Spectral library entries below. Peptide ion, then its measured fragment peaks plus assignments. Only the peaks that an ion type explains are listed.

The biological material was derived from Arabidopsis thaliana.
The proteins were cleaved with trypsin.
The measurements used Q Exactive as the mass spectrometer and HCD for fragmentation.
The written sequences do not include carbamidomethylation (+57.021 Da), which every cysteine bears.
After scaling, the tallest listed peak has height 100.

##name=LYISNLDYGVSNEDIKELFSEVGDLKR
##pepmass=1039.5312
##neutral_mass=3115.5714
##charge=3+
m/z | rel. int. | Ion
:--- | :--- | :---
228.136 | 17 | int(NL)
243.134 | 12 | int(EL)
249.160 | 100 | a2
277.155 | 68 | b2
279.097 | 14 | int(DY)
297.156 | 12 | int(ISN-H2O)
315.166 | 13 | int(ISN)
336.118 | 10 | int(DYG)
416.298 | 34 | y3
574.287 | 12 | b5-NH3
588.349 | 23 | y5
687.417 | 18 | y6
816.455 | 16 | y7
903.481 | 21 | y8
990.005 | 30 | y17 2+
1050.552 | 43 | y9
1068.055 | 40 | y19 2+
1149.583 | 38 | y20 2+
1163.635 | 29 | y10
1198.606 | 16 | y21-NH3 2+
1207.106 | 52 | y21 2+
1207.588 | 53 | b11-H2O
1292.684 | 52 | y11
1320.672 | 23 | y23 2+
1364.175 | 52 | y24 2+
1420.778 | 49 | y12
1533.841 | 25 | y13
1979.000 | 18 | y17
$$$$
Conf.: 0.99

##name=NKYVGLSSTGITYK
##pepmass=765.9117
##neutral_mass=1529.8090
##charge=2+
m/z | rel. int. | Ion
:--- | :--- | :---
129.102 | 100 | y1-H2O
130.086 | 18 | y1-NH3
136.076 | 28 | imm. Y
147.113 | 19 | y1
225.135 | 8 | b2-H2O
226.119 | 36 | b2-NH3
235.145 | 7 | int(YV-CO)
243.146 | 44 | b2
263.140 | 5 | int(YV)
292.165 | 6 | y2-H2O
310.176 | 13 | y2
320.163 | 6 | int(YVG)
388.197 | 19 | b3-H2O
389.182 | 16 | b3-NH3
406.208 | 55 | b3
411.223 | 15 | y3
505.277 | 17 | b4
581.330 | 12 | y5
769.410 | 11 | y7
856.438 | 22 | y8
969.519 | 10 | y9
1026.548 | 68 | y10
1125.618 | 57 | y11
1288.676 | 41 | y12
$$$$
Conf.: 0.99